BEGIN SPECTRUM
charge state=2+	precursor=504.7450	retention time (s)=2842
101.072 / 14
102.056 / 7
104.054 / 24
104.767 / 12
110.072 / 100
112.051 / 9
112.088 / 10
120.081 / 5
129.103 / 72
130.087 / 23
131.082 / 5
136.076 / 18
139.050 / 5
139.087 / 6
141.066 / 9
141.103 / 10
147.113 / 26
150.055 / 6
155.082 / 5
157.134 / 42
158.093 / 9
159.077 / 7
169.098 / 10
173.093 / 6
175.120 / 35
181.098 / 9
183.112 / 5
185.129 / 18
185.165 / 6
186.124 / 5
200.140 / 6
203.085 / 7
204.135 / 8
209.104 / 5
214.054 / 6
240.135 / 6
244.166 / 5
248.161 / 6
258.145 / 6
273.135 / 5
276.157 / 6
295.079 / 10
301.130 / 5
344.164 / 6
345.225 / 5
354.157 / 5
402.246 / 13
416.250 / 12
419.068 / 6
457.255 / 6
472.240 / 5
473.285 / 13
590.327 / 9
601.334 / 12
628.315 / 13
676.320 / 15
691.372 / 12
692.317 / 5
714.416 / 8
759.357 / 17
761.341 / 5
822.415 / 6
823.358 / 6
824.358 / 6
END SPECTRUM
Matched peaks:
  129.103 y(1)-H2O
  147.113 y(1)
  104.054 imm(M)
  130.087 y(1)-NH3
  601.334 y(6)
  416.250 y(4)
  295.079 b(2)
  714.416 y(7)
  248.161 y(2)
  344.164 b(3)-CH4SO
  761.341 b(7)
Candidate sequences:
1. M(ox)M(ox)LANPATK | confident
PTMs: oxidation on M1 and oxidation on M2; Calculated monoisotopic mass: 1007.4780 Da; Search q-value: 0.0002; Residues whose order the peaks leave open: A4-N5, P6-A7

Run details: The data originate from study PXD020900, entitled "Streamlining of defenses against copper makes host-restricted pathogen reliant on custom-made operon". Source species: Bordetella bronchiseptica. Conditions of this sample: material: cells; medium: Stainer-Scholte medium. Digestion: trypsin. Instrument | Q Exactive.